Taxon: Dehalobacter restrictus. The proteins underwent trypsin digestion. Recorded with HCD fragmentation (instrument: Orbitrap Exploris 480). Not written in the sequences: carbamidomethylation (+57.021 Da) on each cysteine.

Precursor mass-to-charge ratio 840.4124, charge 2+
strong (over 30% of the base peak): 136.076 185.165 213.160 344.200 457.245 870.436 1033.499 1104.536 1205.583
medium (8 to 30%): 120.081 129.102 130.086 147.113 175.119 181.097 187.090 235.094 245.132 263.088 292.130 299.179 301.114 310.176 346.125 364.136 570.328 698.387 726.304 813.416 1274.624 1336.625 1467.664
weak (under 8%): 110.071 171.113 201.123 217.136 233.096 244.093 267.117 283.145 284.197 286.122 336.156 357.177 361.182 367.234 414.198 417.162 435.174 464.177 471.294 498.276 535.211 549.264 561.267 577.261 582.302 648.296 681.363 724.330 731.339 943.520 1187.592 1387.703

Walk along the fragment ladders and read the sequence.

The precursor's neutral mass is 1678.810 Da, given m/z 840.4124 and charge 2+.

The y ions, taken from the C-terminus, build up from water plus a proton (19.018):
y1 147.113: +128.095 = K
y2 310.176: +163.063 = Y
y3 457.245: +147.069 = F
y4 570.328: +113.083 = L/I
y5 698.387: +128.059 = Q
y6 813.416: +115.029 = D
y7 870.436: +57.020 = G
y8 1033.499: +163.063 = Y
y9 1104.536: +71.037 = A
y10 1205.583: +101.047 = T
y11 1336.625: +131.042 = M
y12 1467.664: +131.039 = M
From the last y ion up to MH+: 212.15 = perhaps L/I + V (order unknown)

b ladder from the N-terminus, baseline proton = 1.007:
b2 213.160: +212.153 = perhaps L/I + V (order unknown)
b3 344.200: +131.040 = M

Putting the steps together: [212.153]MMTAYGDQLFYK. This is not a full sequence. Read L as L or I.

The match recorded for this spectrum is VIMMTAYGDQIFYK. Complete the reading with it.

212.153 Da is VI, whose residues add up to 212.152.
Calculated mass 1678.810 Da; observed 1678.810 Da.

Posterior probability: 0.99
Marked peaks:
- 213.160: b2+
- 185.165: a2+
- 1033.499: y8+
- 1205.583: y10+
- 870.436: y7+
- 344.200: b3+
- 1104.536: y9+
- 457.245: y3+
- 136.076: Imm-Y
- 310.176: y2+
- 1336.625: y11+
- 147.113: y1+
- 1467.664: y12+
- 698.387: y5+
- 292.130: int AYG
- 570.328: y4+
- 129.102: y1-H2O+
- 235.094: int MM-CO
- 263.088: int MM
- 120.081: Imm-F
- 364.136: int MMT
- 346.125: int MMT-H2O
- 130.086: y1-NH3+
- 245.132: int IM
- 301.114: int GDQ
- 813.416: y6+
- 414.198: int GDQI
- 464.177: int YGDQ
- 681.363: y5-NH3+
- 217.136: int IM-CO
- 233.096: int MT
- 435.174: int MMTA
- 244.093: int DQ
- 357.177: int DQI
- 336.156: int TAY